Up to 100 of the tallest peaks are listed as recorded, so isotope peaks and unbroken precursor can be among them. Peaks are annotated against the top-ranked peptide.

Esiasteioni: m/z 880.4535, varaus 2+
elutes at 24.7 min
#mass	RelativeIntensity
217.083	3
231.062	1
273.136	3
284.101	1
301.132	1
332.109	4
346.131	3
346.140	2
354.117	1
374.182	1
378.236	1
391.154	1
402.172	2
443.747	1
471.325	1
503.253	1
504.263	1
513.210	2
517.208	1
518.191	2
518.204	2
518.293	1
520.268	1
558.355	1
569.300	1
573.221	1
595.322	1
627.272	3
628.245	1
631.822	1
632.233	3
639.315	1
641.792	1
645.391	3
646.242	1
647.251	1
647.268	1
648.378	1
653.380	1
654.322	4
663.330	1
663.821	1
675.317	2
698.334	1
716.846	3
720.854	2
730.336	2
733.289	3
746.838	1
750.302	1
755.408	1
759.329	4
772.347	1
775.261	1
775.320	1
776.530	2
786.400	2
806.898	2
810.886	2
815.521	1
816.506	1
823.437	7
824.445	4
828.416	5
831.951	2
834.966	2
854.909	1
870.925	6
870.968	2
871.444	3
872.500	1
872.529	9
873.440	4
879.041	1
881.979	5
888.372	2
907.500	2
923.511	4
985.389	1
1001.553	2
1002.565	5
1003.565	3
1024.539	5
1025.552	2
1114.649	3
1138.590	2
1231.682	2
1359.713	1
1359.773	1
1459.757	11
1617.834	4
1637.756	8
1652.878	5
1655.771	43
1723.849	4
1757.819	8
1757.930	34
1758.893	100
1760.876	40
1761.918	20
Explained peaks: 471.325: y4 | 558.355: y5 | 645.391: y6 | 872.529: y9 | 1001.553: y10 | 1114.649: y11 | 1459.757: y14 | 823.437: y15++ | 301.132: b2 | 402.172: b3 | 646.242: b5 | 759.329: b6 | 888.372: b7 | 284.101: b2-NH3 | 513.210: b4-H2O | 628.245: b5-H2O | 985.389: b9-NH3 | 273.136: a2 | 374.182: a3 | 871.444: precursor-H2O++ | 647.251: b5 isotope
Top hit: NWTEDIEGGISSPVKK 90%
Molecular formula: C77H122N20O27
Theoretical neutral mass: 1758.8788 Da
Mass error: +7.7 ppm
Share of listed intensity explained: 13%
Backbone bonds with an ion: 9 of 15
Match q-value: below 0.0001
Species: Mus musculus
Measured neutral mass: 1758.892 Da
Stretches of unproven order: E4-D5, G8-I10, P13-K16

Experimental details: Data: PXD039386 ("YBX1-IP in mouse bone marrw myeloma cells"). Sample: Mus musculus. The sample: material: bone marrow myeloma cells; treatment: immunoprecipitation with anti-YBX1 antibody; extract: YBX1 immunoprecipitate, in-gel trypsin digest. Proteolytic enzyme: trypsin. Which instrument and fragmentation? Q Exactive HF and CID.